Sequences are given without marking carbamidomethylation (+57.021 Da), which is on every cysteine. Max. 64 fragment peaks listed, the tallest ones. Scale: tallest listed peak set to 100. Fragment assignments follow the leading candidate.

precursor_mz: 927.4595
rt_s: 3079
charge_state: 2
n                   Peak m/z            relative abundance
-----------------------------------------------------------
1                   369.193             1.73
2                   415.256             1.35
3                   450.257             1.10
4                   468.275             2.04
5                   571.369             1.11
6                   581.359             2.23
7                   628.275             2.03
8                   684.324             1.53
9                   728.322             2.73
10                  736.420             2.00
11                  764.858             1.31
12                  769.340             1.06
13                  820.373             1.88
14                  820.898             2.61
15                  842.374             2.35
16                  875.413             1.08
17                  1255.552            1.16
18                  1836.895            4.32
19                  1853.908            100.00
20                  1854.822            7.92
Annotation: 369.193 y3 | 468.275 b5-18 | 581.359 b6-18 | 628.275 y10^2 | 728.322 y6 | 842.374 y7 | 1255.552 y10 | 1853.908 p
Likeliest peptide: TIIASLHEFNPMMGHR 90%
Modifications: none
Formula: C81H128N24O22S2
Calculated mass: 1852.9076 Da
Matched intensity: 81%
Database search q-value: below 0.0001
Measured neutral mass: 1852.904 Da
Residues the ladder does not order: T1-L6, H7-F9, P11-M13, G14-R16

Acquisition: Protease used: trypsin.